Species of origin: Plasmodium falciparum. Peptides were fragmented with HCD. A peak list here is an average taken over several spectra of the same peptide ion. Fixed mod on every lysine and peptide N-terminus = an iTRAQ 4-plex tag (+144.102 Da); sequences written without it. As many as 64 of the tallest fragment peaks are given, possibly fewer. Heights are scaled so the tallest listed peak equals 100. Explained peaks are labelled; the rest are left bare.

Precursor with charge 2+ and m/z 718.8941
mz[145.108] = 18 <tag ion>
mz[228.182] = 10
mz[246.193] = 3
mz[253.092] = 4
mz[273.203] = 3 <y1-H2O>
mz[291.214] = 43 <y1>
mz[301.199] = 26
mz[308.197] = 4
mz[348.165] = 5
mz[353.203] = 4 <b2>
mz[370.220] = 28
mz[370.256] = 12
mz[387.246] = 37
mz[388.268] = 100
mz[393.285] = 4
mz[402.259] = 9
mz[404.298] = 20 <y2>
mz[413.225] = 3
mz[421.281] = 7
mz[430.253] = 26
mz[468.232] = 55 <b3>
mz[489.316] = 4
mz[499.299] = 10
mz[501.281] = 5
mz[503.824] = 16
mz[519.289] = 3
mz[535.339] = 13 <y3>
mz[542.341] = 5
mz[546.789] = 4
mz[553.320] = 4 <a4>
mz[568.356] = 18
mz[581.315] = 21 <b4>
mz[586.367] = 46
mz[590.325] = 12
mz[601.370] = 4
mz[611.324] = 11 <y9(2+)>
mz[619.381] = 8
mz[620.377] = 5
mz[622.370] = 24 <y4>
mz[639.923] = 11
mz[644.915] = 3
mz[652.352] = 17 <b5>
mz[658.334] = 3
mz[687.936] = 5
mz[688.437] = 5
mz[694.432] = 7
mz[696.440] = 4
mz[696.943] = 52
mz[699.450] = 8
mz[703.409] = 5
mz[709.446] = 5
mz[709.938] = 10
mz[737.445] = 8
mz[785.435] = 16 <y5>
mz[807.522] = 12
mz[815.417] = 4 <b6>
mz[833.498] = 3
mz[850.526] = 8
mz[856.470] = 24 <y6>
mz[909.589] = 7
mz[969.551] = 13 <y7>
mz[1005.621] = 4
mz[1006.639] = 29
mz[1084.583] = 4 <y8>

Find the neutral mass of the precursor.
1435.774 Da, which is the difference m/z − 1.00728 multiplied by 2.

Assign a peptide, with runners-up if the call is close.
AHDIAYSMIK
Posterior probability: 99%

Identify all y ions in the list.
y1, y2, y3, y4, y5, y6, y7, y8 and y9.

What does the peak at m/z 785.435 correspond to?
The m/z 785.435 peak is y5, meaning the last 5 residues (YSMIK), charge 1+.

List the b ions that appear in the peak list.
b2, b3, b4, b5 and b6.